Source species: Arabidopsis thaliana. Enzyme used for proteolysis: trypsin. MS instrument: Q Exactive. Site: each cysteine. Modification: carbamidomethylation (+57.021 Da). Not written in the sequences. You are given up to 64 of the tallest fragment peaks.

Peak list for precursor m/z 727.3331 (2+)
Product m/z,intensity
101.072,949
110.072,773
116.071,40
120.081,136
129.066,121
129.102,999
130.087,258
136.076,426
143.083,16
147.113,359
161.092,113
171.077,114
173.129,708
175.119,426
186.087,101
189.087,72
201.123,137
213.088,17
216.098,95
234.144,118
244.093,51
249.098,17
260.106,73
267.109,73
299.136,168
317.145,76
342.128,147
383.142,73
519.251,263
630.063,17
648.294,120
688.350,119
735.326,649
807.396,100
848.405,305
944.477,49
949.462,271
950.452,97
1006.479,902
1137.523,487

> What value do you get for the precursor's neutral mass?
Subtract 1.00728 from the m/z and multiply the result by 2: 1452.652 Da.

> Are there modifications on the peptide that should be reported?
Modifications to report: none.

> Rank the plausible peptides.
TSQMGTLSEASGER [99%]

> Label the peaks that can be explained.
101.072 -> immonium Q | 161.092 -> a2 | 171.077 -> b2-H2O | 175.119 -> y1 | 189.087 -> b2 | 216.098 -> int(ASG) | 299.136 -> b3-H2O | 317.145 -> b3 | 519.251 -> y5 | 648.294 -> y6 | 735.326 -> y7 | 848.405 -> y8 | 949.462 -> y9 | 1006.479 -> y10 | 1137.523 -> y11